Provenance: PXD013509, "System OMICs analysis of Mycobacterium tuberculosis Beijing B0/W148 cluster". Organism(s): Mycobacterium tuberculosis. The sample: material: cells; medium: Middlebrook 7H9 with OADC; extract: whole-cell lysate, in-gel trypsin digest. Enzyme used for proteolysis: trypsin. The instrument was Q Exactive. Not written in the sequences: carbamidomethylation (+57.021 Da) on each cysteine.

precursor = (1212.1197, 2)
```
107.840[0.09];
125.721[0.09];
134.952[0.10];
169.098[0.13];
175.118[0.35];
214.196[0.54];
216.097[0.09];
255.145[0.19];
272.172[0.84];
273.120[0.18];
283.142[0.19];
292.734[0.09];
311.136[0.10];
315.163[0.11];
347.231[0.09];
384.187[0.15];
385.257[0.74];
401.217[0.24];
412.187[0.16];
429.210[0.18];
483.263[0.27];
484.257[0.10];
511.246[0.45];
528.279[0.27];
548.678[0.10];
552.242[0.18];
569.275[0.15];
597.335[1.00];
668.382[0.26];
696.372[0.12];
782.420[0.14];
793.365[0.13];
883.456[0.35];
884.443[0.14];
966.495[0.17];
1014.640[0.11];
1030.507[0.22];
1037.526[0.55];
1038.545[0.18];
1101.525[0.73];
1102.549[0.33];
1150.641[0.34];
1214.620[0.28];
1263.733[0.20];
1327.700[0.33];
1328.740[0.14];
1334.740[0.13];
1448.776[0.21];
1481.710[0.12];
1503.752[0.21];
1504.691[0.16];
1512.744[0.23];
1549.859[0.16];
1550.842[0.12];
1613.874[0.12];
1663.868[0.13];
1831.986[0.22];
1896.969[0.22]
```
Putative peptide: VGVTGNPANTNALIAM[Oxidation]TNAPDIPR (secure)
Elemental formula: C102H171N31O35S; Precursor error: -1.1 ppm; Explained intensity: 53%; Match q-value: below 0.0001; Organism: Mycobacterium tuberculosis; Observed mass: 2422.225 Da; Order not shown by the fragments: V1-N6, P7-A8, N9-A12, P20-D21
Assigned peaks: [(175.118, "y1"), (272.172, "y2"), (385.257, "y3"), (597.335, "y5"), (668.382, "y6"), (782.420, "y7"), (883.456, "y8"), (1030.507, "y9"), (1101.525, "y10"), (1214.620, "y11"), (1327.700, "y12"), (528.279, "b6"), (696.372, "b8"), (255.145, "y2-NH3"), (483.263, "y4-NH3"), (1334.740, "y13-CH4SO"), (511.246, "b6-NH3"), (169.098, "int PA"), (216.097, "int NT"), (273.120, "int TGN"), (283.142, "int NPA"), (384.187, "int PANT")]